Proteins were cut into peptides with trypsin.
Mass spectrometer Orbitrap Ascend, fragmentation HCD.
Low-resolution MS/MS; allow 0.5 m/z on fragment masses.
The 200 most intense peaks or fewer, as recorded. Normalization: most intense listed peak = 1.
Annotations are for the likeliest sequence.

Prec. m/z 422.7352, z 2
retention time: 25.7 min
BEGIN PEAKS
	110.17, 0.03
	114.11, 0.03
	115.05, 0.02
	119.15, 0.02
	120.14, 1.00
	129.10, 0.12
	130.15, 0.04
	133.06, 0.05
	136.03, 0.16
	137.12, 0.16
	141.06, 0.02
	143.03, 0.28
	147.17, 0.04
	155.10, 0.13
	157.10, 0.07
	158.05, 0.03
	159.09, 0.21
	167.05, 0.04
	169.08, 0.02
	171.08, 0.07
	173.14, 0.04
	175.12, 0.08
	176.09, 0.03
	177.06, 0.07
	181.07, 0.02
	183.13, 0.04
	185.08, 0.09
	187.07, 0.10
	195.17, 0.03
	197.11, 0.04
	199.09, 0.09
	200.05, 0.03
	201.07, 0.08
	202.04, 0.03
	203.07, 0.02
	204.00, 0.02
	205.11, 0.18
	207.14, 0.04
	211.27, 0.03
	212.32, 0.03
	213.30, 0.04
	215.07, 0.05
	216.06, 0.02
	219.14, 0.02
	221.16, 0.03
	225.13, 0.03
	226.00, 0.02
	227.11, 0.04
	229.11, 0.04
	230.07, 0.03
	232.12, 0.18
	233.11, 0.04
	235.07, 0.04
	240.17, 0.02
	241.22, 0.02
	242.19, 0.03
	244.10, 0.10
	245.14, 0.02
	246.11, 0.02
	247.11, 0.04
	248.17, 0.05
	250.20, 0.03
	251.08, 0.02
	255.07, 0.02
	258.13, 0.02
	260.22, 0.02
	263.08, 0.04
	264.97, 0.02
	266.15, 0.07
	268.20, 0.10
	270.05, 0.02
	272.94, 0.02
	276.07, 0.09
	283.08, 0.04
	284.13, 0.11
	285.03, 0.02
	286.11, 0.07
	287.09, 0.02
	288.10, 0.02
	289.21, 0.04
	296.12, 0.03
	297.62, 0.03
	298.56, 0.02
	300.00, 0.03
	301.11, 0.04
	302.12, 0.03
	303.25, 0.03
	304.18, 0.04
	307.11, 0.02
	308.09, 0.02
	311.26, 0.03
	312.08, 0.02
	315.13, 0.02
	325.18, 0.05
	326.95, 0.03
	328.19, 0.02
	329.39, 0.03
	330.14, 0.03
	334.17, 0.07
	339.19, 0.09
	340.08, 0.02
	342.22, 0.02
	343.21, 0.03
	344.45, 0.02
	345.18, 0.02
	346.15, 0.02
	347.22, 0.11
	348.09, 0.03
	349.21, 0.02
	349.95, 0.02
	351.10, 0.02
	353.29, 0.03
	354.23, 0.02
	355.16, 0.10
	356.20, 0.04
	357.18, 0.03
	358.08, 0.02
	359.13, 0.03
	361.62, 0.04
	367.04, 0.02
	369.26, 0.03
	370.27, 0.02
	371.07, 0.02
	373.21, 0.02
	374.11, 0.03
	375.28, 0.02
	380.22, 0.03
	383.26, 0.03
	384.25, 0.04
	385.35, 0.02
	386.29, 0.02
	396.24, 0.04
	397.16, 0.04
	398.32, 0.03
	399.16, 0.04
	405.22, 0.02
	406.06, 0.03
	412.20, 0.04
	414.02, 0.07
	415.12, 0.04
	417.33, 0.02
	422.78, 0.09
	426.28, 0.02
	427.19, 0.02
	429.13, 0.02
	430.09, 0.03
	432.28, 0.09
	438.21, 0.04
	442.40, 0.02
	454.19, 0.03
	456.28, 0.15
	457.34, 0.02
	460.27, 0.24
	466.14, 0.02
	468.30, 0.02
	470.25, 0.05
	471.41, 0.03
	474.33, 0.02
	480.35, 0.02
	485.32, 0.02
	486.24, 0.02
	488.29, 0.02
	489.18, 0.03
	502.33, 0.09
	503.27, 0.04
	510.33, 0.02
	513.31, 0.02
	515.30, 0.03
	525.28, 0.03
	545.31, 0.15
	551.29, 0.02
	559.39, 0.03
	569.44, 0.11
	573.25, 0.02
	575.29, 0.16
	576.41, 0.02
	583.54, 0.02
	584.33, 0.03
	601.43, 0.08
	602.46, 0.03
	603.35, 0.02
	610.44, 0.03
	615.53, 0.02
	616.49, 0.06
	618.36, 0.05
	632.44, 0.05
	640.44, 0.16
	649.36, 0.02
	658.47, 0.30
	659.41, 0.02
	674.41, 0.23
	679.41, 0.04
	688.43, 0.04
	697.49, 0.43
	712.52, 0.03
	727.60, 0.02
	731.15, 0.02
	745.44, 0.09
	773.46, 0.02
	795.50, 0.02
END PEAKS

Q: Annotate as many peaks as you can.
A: {"155.10": "y1+ +K[+8.0142]", "284.13": "y2+ +E", "355.16": "y3+ +A", "456.28": "y4+ +T", "569.44": "y5+ +L", "640.44": "y6+ +A", "697.49": "y7+ +G", "205.11": "b2+ +FG", "276.07": "b3+ +A", "187.07": "b2-H2O+", "356.20": "y3+ M+1", "457.34": "y4+ M+1"}

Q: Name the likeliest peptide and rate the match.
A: FGALTAEK[+8.0142]
Confidence: 99%

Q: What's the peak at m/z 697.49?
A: At m/z 697.49: y7+, corresponding to the last 7 residues (GALTAEK), charge 1+.

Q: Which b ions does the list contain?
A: b2 and b3.

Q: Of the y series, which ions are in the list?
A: y1, y2, y3, y4, y5, y6 and y7.